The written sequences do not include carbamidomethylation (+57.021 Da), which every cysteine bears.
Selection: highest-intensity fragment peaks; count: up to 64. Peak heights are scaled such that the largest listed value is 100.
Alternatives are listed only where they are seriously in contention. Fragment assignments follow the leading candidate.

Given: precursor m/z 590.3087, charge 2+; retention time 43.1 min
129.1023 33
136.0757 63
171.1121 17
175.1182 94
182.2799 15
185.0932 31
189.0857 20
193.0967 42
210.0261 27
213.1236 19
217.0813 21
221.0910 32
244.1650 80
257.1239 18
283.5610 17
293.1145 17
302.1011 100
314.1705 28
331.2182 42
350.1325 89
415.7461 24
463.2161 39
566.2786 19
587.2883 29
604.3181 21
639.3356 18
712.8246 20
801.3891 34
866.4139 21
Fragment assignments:
175.12: y1
331.22: y2
604.32: y5
415.75: y7 2+
221.09: b2
350.13: b3
463.22: b4
587.29: y5-NH3
193.10: a2
293.11: YE internal
136.08: imm. Y
Candidate: GYEIISGERR
Conf.: 0.99
Close rivals: none
Mass error: -1.3 ppm
Matched intensity: 48%
Backbone bonds with an ion: 6 of 9
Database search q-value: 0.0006
Protein match: Chromosome partitioning protein ParB (BSQ49_10730, A0A3S6QR79)
Location: 79-88
Species: Liquorilactobacillus hordei
Observed mass: 1178.603 Da

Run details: Sample details: organism: Liquorilactobacillus hordei; strain: TMW 1.1822; material: whole culture cells; treatment: none (single culture); time: 10 hour; medium: water kefir medium. Proteolytic enzyme: trypsin. The mass spectrometer used was Q Exactive HF, with HCD as the fragmentation method.